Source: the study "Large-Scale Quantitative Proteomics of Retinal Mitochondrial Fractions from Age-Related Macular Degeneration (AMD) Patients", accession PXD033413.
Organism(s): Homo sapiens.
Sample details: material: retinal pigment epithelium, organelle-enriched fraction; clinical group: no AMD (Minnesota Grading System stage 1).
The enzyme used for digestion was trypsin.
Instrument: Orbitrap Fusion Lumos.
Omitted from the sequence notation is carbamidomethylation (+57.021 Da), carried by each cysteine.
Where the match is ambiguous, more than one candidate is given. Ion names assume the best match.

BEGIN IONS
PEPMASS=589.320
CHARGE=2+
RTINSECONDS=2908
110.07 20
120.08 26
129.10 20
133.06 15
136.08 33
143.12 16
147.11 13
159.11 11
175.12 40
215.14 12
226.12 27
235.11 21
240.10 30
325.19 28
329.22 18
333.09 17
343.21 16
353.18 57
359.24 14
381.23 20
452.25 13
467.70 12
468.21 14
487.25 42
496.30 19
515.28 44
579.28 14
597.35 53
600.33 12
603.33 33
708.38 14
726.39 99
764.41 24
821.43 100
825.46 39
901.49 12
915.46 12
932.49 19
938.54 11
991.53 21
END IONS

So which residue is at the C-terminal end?
Arginine, written R.

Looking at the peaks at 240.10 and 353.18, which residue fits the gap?
The difference is 113.08, which corresponds to leucine or isoleucine (L/I), residue mass 113.08.

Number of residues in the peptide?
Residues: 10.

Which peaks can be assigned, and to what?
175.12 = y1 +R; 359.24 = y3 +LA; 496.30 = y4 +H; 597.35 = y5 +T; 726.39 = y6 +E; 825.46 = y7 +V; 938.54 = y8 +L; 240.10 = b2 +[Gln->pyro-Glu]-QQ; 353.18 = b3 +L; 452.25 = b4 +V; 932.49 = b8; 708.38 = y6-H2O; 915.46 = b8-NH3; 325.19 = a3; 110.07 = imm(H)

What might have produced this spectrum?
{"[Gln->pyro-Glu]-QQLVETHLAR": "confident, 99%"}

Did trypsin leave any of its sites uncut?
No, none.

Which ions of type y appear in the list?
y1, y3, y4, y5, y6, y7 and y8.

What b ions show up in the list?
b2, b3, b4 and b8.